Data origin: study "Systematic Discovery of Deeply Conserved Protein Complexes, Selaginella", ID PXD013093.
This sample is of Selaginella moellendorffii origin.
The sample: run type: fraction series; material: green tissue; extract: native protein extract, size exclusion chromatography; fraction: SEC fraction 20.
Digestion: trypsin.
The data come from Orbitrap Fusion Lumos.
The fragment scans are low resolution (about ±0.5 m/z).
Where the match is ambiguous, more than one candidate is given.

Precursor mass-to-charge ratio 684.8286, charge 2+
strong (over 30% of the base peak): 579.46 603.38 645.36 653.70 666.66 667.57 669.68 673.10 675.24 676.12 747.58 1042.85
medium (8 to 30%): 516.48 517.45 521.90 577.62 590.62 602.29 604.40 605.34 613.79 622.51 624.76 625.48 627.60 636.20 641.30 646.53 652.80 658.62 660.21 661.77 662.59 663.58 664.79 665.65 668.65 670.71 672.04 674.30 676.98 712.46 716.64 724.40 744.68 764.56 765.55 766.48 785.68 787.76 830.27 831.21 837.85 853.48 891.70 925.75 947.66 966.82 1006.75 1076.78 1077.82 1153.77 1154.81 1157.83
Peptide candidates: {"SQM(+15.99)DFVELQQK": "99%"}
Mods: oxidation on M3; Formula: C58H93N15O21S; Observed mass: 1367.643 Da; Order taken from the database: S1-Q2, L8-K11
Peak labels:
y4	516.48
y9^2	577.62
b5	625.48
y5	645.36
y5 13C	646.53
prec-H2O^2	676.12
b6	724.40
y6	744.68
b7	853.48
y7	891.70
y8	1006.75
y9	1153.77
y9 13C	1154.81